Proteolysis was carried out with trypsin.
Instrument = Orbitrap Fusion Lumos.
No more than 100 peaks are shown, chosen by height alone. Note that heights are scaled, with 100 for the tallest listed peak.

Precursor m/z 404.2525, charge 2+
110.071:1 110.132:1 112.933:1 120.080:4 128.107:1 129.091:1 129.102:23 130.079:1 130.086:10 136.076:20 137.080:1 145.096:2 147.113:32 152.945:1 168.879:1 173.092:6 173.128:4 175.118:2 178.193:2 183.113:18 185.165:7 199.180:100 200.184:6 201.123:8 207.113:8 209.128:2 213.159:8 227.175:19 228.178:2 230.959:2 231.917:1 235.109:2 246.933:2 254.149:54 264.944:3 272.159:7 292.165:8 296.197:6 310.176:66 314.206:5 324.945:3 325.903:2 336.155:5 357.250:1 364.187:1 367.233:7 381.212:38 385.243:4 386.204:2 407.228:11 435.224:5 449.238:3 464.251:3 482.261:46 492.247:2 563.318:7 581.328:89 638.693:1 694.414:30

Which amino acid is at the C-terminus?
Lysine (K)

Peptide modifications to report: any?
Modifications to report: none.

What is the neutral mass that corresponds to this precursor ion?
Subtract 1.00728 from the m/z and multiply the result by 2: 806.490 Da.

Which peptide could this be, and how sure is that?
IIVTAYK [almost certain, 99%]

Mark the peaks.
y1: 147.113
y2: 310.176
y3: 381.212
y4: 482.261
y5: 581.328
y6: 694.414
b2: 227.175
y1-18: 129.102
y1-17: 130.086
y2-18: 292.165
y3-17: 364.187
y4-18: 464.251
y5-18: 563.318
a2: 199.180
int. TA-28: 145.096
int. TA: 173.092
int. VT-28: 173.128
int. VT-18: 183.113
int. IV-28: 185.165
int. VT: 201.123
int. AY-28: 207.113
int. IV: 213.159
int. AY: 235.109
int. VTA-18: 254.149
int. VTA: 272.159
int. IVT-18: 296.197
int. IVT: 314.206
int. TAY: 336.155
int. IVTA: 385.243
int. VTAY: 435.224
imm Y: 136.076
imm Y 13C: 137.080
a2 13C: 200.184
b2 13C: 228.178

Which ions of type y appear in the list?
y1, y2, y3, y4, y5 and y6.

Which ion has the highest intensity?
m/z 199.180 is due to a2, that is, the first 2 residues (II), charge 1+, minus CO.